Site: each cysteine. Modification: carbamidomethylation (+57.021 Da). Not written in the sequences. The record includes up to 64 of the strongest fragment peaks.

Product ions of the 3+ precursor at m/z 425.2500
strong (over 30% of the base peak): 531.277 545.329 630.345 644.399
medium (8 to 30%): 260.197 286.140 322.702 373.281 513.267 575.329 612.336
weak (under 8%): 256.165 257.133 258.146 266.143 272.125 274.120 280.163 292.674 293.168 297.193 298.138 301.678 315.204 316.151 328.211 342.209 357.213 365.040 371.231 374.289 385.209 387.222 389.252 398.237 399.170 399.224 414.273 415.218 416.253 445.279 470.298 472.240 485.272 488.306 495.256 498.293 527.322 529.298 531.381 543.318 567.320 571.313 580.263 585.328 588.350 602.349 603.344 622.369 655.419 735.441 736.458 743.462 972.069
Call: SKVTDVVGDLLK
Posterior probability: 99%
Modifications: none
Chemical formula: C56H100N14O19
Calculated monoisotopic mass: 1272.7289 Da
Precursor mass error: -0.6 ppm
Cleavages seen: 8 of 11
Observed mass: 1272.728 Da
Residues whose order the peaks leave open: S1-V3, L11-K12
Peak assignments: 260.197 y2 | 373.281 y3 | 488.306 y4 | 545.329 y5 | 644.399 y6 | 322.702 y6(2+) | 743.462 y7 | 315.204 b3 | 416.253 b4 | 531.277 b5 | 266.143 b5(2+) | 630.345 b6 | 470.298 y4-H2O | 527.322 y5-H2O | 297.193 b3-H2O | 398.237 b4-H2O | 399.224 b4-NH3 | 513.267 b5-H2O | 612.336 b6-H2O | 385.209 b8-NH3(2+) | 602.349 a6 | 256.165 int. VVG | 272.125 int. VGD | 286.140 int. GDL | 298.138 int. VTD-H2O | 316.151 int. VTD | 415.218 int. VTDV

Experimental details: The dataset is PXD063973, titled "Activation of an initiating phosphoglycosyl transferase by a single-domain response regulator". The biological source of the sample is Myxococcus xanthus DK 1622. Conditions of this sample: strain: DK1622 background; material: cells. The digesting enzyme was trypsin. The instrument was Orbitrap Exploris 480, and the fragmentation method was HCD.